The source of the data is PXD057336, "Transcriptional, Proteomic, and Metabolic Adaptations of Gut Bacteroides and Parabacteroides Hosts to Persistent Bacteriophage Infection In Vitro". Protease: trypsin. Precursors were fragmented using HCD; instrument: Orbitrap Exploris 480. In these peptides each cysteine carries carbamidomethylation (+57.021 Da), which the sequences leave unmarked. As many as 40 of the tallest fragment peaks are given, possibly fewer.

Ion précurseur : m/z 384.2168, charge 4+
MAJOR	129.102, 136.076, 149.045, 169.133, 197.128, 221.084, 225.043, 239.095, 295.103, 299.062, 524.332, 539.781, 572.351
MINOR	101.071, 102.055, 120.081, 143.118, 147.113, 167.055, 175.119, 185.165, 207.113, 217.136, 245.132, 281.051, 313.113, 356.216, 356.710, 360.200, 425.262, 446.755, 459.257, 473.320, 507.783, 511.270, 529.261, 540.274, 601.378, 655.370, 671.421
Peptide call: AVKDDLYQQAVKR [0.90]
Precursor error: +4.6 ppm | Cleavages seen: 5 of 12 | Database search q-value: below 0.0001 | Measured neutral mass: 1532.838 Da
Annotation: Q immonium at 101.071, Y immonium at 136.076, a2 at 143.118, y1 at 175.119, y6-NH3²⁺ at 356.710, y7²⁺ at 446.755, y4 at 473.320, b5 at 529.261, y5 at 601.378